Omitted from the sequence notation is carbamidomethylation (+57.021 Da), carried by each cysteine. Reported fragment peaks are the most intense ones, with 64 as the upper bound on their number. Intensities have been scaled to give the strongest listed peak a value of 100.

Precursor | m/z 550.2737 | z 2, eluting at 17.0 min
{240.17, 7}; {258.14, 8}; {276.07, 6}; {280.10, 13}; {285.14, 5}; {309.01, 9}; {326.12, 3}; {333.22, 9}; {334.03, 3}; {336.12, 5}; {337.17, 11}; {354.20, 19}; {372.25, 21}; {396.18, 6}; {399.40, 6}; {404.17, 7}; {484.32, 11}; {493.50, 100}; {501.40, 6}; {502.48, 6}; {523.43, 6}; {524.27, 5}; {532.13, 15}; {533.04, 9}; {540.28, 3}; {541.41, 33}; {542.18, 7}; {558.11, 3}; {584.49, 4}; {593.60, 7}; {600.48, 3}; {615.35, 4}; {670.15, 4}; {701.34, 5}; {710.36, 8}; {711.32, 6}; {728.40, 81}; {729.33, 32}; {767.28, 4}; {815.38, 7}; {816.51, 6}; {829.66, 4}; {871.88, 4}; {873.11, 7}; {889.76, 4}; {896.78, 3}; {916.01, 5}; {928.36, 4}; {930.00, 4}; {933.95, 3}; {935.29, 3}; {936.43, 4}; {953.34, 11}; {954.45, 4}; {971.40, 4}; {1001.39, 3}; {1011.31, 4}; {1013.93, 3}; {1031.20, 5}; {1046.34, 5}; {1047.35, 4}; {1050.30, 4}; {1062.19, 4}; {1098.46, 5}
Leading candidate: GGP(ox)GSP(ox)GPKGEK
Confidence: medium
Measured neutral mass: 1098.533 Da
What each peak is: 493.50 (y10++), 728.40 (y7+), 541.41 (prec-H2O++), 729.33 (y7+ isotope), 372.25 (b5+), 354.20 (b5-H2O+), 484.32 (y10-H2O++), 953.34 (b11+), 333.22 (y3+), 710.36 (y7-H2O+), 258.14 (y2-H2O+), 815.38 (y8+), 276.07 (y2+), 285.14 (b4+), 954.45 (b11+ isotope), 767.28 (b9+), 615.35 (y6+), 936.43 (b11-NH3+), 540.28 (y5-H2O+)

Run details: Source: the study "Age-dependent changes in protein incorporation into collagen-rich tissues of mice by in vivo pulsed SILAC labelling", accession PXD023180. Species: Mus musculus. Conditions of this sample: treatment: pulsed SILAC heavy lysine diet. The digest was prepared with trypsin. Method used for fragmentation: CID. The fragment scans are low resolution (about ±0.5 m/z).